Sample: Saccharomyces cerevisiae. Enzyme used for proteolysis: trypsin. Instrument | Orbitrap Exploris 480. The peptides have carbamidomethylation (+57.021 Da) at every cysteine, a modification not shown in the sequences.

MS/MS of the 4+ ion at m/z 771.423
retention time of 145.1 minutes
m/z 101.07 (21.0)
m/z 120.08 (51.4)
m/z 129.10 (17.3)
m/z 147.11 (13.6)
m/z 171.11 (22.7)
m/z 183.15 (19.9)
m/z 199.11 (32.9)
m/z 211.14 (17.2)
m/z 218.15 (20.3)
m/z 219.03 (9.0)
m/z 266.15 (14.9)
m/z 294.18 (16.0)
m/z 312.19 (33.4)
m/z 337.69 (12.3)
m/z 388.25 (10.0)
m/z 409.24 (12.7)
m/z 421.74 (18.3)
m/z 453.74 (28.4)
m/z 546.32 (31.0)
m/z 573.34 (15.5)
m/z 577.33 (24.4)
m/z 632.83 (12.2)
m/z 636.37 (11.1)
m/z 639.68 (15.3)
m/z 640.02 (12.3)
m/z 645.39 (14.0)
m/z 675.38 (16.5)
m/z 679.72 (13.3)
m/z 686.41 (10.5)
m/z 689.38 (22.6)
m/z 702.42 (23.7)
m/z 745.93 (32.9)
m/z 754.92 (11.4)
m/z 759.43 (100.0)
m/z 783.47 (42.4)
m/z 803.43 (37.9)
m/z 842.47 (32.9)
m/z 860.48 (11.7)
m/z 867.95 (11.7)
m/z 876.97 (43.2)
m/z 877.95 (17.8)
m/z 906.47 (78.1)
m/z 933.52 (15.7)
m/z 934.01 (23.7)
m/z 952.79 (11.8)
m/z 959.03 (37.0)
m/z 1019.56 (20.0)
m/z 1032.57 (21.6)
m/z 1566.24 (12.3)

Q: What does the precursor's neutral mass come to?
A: That works out to 3081.663 Da: (m/z − 1.00728) × 4.

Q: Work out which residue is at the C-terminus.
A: Lysine, K.

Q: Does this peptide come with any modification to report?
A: Yes: oxidation on M21.

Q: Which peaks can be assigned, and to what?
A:
* 120.08 = immonium F
* 129.10 = y1-18
* 147.11 = y1
* 171.11 = a2
* 183.15 = internal PL-28
* 199.11 = b2
* 211.14 = internal PL
* 218.15 = y2
* 266.15 = internal PPA
* 294.18 = b3-18
* 312.19 = b3
* 388.25 = y4
* 409.24 = b4
* 421.74 = y10-64^2
* 453.74 = y10^2
* 546.32 = y6
* 573.34 = internal PLPPAP
* 577.33 = b6
* 639.68 = b18^3
* 645.39 = y7
* 702.42 = y8
* 759.43 = y9
* 842.47 = b9
* 906.47 = y10
* 959.03 = b18^2
* 1019.56 = y11
* 1032.57 = b19^2

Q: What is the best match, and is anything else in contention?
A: TPLPPAPAPKKESNFLIDFLM(ox)GGVSAAVAK (0.99)

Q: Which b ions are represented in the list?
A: b2, b3, b4, b6, b9, b18 and b19.